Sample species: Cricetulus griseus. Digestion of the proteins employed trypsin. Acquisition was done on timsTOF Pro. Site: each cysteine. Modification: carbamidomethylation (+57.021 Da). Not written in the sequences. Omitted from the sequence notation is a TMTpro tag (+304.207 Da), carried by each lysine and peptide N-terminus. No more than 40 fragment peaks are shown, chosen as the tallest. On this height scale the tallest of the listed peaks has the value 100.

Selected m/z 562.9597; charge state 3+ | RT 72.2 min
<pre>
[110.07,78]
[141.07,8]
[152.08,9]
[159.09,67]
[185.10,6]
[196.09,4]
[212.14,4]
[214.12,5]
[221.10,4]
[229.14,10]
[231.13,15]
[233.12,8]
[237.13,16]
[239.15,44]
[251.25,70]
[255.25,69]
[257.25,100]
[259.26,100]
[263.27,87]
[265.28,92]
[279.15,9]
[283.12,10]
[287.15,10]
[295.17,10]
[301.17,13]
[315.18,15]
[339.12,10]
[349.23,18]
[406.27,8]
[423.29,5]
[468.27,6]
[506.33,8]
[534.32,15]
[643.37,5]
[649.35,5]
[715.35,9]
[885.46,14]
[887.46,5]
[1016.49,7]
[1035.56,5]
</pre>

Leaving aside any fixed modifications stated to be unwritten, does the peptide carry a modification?
Nope.

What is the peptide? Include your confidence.
TQHMGLWEQPR
P(correct): 98%

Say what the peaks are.
110.07 [imm(H)], 159.09 [imm(W)], 406.27 [b1], 506.33 [a2], 534.32 [b2], 643.37 [a3], 715.35 [y5], 885.46 [y7], 1016.49 [y8]

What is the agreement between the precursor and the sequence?
The error is -3.5 ppm relative to the theoretical m/z of 562.9617.

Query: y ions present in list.
y5, y7 and y8.

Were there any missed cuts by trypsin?
No.